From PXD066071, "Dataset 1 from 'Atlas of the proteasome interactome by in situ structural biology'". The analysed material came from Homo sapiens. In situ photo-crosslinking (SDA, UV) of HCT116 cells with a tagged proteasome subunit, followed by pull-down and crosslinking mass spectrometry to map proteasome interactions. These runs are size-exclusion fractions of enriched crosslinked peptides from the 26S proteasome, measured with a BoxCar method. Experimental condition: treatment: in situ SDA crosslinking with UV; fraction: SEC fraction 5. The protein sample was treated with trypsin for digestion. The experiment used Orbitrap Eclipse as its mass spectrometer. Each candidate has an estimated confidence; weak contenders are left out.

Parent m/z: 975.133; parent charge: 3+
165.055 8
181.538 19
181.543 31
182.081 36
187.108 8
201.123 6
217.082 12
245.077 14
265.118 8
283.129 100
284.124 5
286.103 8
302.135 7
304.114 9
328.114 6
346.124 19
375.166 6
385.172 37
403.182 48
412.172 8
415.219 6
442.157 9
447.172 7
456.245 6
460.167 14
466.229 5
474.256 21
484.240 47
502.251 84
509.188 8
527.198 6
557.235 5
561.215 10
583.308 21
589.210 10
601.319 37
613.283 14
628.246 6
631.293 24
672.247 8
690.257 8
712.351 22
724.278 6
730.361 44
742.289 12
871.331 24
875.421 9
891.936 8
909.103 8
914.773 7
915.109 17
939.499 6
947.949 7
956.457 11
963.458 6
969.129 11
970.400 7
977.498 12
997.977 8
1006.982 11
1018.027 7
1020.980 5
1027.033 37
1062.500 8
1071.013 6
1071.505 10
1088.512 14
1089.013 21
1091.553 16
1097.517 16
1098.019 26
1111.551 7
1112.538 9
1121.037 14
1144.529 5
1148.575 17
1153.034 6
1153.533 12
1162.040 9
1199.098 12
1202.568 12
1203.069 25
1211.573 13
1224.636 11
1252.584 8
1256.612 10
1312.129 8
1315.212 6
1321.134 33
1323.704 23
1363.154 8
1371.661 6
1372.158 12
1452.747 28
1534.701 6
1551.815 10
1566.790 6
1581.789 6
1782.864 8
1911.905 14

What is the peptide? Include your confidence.
VSDTVVEPYNATLSVHQLVENTDETY (prob. 0.99)

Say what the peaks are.
182.081 = y1, 283.129 = y2, 412.172 = y3, 527.198 = y4, 628.246 = y5, 742.289 = y6, 871.331 = y7, 970.400 = y8, 1534.701 = y13, 1097.517 = y19²⁺, 1162.040 = y20²⁺, 1211.573 = y21²⁺, 187.108 = b2, 302.135 = b3, 403.182 = b4, 502.251 = b5, 601.319 = b6, 730.361 = b7, 977.498 = b18²⁺, 1027.033 = b19²⁺, 1091.553 = b20²⁺, 1148.575 = b21²⁺, 1199.098 = b22²⁺, 1256.612 = b23²⁺, 1321.134 = b24²⁺, 1371.661 = b25²⁺, 265.118 = y2-H2O, 509.188 = y4-H2O, 724.278 = y6-H2O, 1088.512 = y19-H2O²⁺, 1089.013 = y19-NH3²⁺, 1153.034 = y20-H2O²⁺, 1153.533 = y20-NH3²⁺, 1202.568 = y21-H2O²⁺, 1203.069 = y21-NH3²⁺, 1252.584 = y22-NH3²⁺, 284.124 = b3-H2O, 385.172 = b4-H2O, 484.240 = b5-H2O, 583.308 = b6-H2O, 712.351 = b7-H2O, 1018.027 = b19-H2O²⁺, 1312.129 = b24-H2O²⁺, 1363.154 = b25-NH3²⁺, 474.256 = a5, 969.129 = precursor-H2O³⁺, 201.123 = internal TV, 217.082 = internal DT, 245.077 = internal DE, 286.103 = internal SDT-H2O, 304.114 = internal SDT, 328.114 = internal TDE-H2O, 346.124 = internal TDE, 375.166 = internal PYN, 415.219 = internal DTVV, 447.172 = internal TDET, 456.245 = internal LVEN, 460.167 = internal ENTD, 1098.019 = y19²⁺ isotope, 1372.158 = b25²⁺ isotope

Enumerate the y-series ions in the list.
y1, y2, y3, y4, y5, y6, y7, y8, y13, y19, y20 and y21.

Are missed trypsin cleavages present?
No missed sites.

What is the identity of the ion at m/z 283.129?
Peak m/z 283.129 -> y2: the last 2 residues (TY), charge 1+.

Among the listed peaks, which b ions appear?
b2, b3, b4, b5, b6, b7, b18, b19, b20, b21, b22, b23, b24 and b25.